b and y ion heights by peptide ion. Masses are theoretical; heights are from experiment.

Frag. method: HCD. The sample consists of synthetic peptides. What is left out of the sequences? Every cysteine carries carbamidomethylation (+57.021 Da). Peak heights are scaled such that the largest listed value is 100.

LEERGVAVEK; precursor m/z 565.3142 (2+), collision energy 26
147.113 49 y1
243.134 6 b2
276.155 37 y2
375.224 8 y3
378.206 2 b7^2
379.730 9 y7^2
427.740 3 b8^2
444.251 100 y8^2
446.261 10 y4
492.261 2 b9^2
508.772 8 y9^2
528.278 2 b4
602.351 3 y6
684.367 15 b6
755.405 40 b7
758.452 3 y7
854.473 91 b8
887.495 6 y8
983.516 93 b9
1016.537 3 y9

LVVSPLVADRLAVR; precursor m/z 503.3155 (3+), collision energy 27
175.119 3 y1
213.160 20 b2
307.708 1 y5^2
312.228 3 b3
365.222 2 y6^2
399.260 1 b4
400.741 1 y7^2
450.275 2 y8^2
506.817 1 y9^2
555.343 21 y10^2
598.859 31 y11^2
614.410 1 y5
648.393 100 y12^2
697.928 7 y13^2
729.437 1 y6

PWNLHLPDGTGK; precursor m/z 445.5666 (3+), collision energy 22
147.113 2 y1
204.134 2 y2
284.139 4 b2
287.645 24 y6^2
324.666 67 b5^2
344.187 8 y7^2
362.203 8 y4
381.208 52 b6^2
398.182 3 b3
412.717 4 y8^2
469.259 2 y9^2
477.230 4 y5
487.248 5 b8^2
511.266 7 b4
526.280 15 y10^2
566.283 1 b10^2
574.283 100 y6
594.793 1 b11^2
619.320 29 y11^2
648.325 31 b5
687.367 10 y7
761.409 8 b6
824.426 2 y8

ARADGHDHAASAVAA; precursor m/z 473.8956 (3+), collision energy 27
161.092 35 y2
430.692 6 b8^2
466.210 12 b9^2
501.729 23 b10^2
545.245 27 b11^2
580.763 100 b12^2
630.297 70 b13^2
665.816 19 b14^2
723.317 4 b7

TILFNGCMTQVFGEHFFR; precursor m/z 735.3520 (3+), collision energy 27
175.119 9 y1
215.139 79 b2
328.223 26 b3
469.256 10 y3
606.315 12 y4
699.835 10 y11^2
779.850 12 y12^2
792.379 25 y6
808.361 37 y13^2
865.382 78 y14^2
938.917 47 y15^2
939.447 100 y7
995.459 84 y16^2
1038.516 21 y8
1166.574 10 y9
1267.622 11 y10

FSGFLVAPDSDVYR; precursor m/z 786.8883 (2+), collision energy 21
175.119 1 y1
235.108 3 b2
292.129 7 b3
338.182 1 y2
426.198 1 y7^2
437.251 2 y3
439.198 12 b4
461.717 1 y8^2
511.251 1 y9^2
552.278 25 y4
552.282 25 b5
567.793 2 y10^2
639.310 4 y5
641.327 1 y11^2
651.350 37 b6
669.838 2 y12^2
713.354 1 y13^2
722.387 28 b7
754.337 2 y6
819.440 1 b8
851.389 89 y7
922.427 100 y8
934.467 1 b9
1021.495 51 y9
1021.499 51 b10
1134.579 20 y10
1136.526 1 b11
1235.594 1 b12
1281.647 1 y11
1338.669 2 y12
1398.658 1 b13
1425.701 1 y13

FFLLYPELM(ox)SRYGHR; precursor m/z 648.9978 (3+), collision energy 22
175.119 5 y1
295.144 33 b2
408.228 29 b3
518.261 4 y8^2
521.312 15 b4
631.309 100 y10^2
684.376 12 b5
712.841 87 y11^2
769.383 66 y12^2
825.925 61 y13^2
899.459 6 y14^2

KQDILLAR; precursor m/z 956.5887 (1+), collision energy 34
175.119 48 y1
246.156 8 y2
257.161 4 b2
359.240 7 y3
372.188 10 b3
472.324 9 y4
485.272 12 b4
585.408 100 y5
598.356 17 b5
700.435 8 y6
711.440 14 b6
782.477 13 b7
828.494 3 y7

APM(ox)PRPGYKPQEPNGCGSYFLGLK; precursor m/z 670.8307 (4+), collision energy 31
147.113 23 y1
159.113 1 y3^2
169.097 15 b2
260.197 12 y2
285.147 3 b5^2
289.189 2 y5^2
316.133 6 b3
317.218 52 y3
370.721 11 y6^2
414.237 4 y7^2
430.302 44 y4
443.716 1 b8^2
456.896 4 b12^3
489.247 10 b13^3
507.763 3 b9^2
522.763 17 y9^2
527.261 11 b14^3
546.268 22 b15^3
551.273 4 y10^2
556.289 2 b10^2
569.286 14 b5
577.371 76 y5
599.612 3 b16^3
608.295 2 y11^2
618.619 4 b17^3
620.319 6 b11^2
647.630 2 b18^3
653.321 29 y17^3
656.821 17 y12^2
684.840 24 b12^2
723.361 2 b7
733.366 4 b13^2
740.434 62 y6
789.063 17 y21^3
790.388 17 b14^2
818.899 32 b15^2
827.466 34 y7
833.898 2 y15^2
838.075 21 y22^3
845.403 3 b23^3
870.426 12 y23^3
884.488 100 y8
898.914 7 b16^2
927.425 8 b17^2
970.941 8 b18^2
1014.519 6 b9
1044.518 14 y9
1052.472 6 b19^2
1101.540 16 y10
1215.583 4 y11
1312.635 8 y12

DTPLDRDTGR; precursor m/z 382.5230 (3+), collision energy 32
175.119 73 y1
217.082 9 b2
232.140 4 y2
302.662 27 y5^2
314.135 1 b3
333.188 27 y3
360.175 27 y6^2
416.717 77 y7^2
448.215 6 y4
465.244 100 y8^2

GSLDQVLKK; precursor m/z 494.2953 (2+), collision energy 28
145.061 15 b2
147.113 28 y1
258.145 4 b3
275.208 25 y2
308.213 2 y5^2
365.727 7 y6^2
373.172 12 b4
388.292 18 y3
422.269 60 y7^2
465.785 35 y8^2
487.360 14 y4
501.230 5 b5
600.299 10 b6
615.419 34 y5
713.383 12 b7
730.446 100 y6
841.478 2 b8
843.530 36 y7

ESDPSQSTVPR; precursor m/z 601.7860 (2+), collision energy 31
175.119 7 y1
217.082 5 b2
272.172 70 y2
332.109 6 b3
344.193 1 y6^2
371.240 14 y3
387.709 1 y7^2
429.162 1 b4
436.235 100 y8^2
472.288 21 y4
493.749 12 y9^2
516.194 1 b5
559.320 72 y5
644.252 2 b6
687.378 35 y6
731.284 1 b7
774.410 40 y7
832.332 1 b8
871.463 88 y8
931.400 1 b9
986.490 15 y9
1073.522 2 y10

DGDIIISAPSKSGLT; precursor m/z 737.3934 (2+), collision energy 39
120.066 3 y1
173.056 15 b2
233.150 1 y2
288.083 100 b3
345.195 1 y7^2
377.203 1 y4
401.167 33 b4
505.298 9 y5
514.251 6 b5
592.330 3 y6
689.383 21 y7
760.420 4 y8
847.452 4 y9
960.536 2 y10
1073.620 1 y11